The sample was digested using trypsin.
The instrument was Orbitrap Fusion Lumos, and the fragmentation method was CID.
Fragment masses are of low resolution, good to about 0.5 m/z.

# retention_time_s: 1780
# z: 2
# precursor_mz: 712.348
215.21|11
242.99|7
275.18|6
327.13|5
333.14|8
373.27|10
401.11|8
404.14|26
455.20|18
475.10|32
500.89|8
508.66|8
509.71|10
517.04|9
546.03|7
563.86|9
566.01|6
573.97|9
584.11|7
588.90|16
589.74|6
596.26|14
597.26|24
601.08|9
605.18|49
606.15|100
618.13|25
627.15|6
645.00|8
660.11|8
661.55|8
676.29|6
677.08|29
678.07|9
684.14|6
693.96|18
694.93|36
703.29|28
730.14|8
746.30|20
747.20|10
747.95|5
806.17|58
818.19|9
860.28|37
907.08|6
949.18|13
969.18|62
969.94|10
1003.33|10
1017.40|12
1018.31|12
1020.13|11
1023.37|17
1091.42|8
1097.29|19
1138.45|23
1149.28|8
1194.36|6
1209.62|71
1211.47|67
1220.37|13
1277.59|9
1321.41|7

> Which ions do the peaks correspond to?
[(275.18, "y3"), (401.11, "b4"), (404.14, "y4"), (546.03, "b5-H2O"), (596.26, "y11-H2O++"), (605.18, "y11++"), (627.15, "y6-H2O"), (660.11, "b6-H2O"), (703.29, "p-H2O++"), (746.30, "y7"), (747.20, "y7 isotope"), (860.28, "y8"), (1003.33, "b9-NH3"), (1023.37, "y9"), (1138.45, "y10"), (1209.62, "y11"), (1277.59, "b12")]

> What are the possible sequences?
TIADYNTQLEGAK
ID confidence: strong

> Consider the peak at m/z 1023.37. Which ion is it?
The signal at m/z 1023.37 corresponds to y9, namely the last 9 residues (YNTQLEGAK), charge 1+.

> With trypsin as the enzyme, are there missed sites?
Count: 0.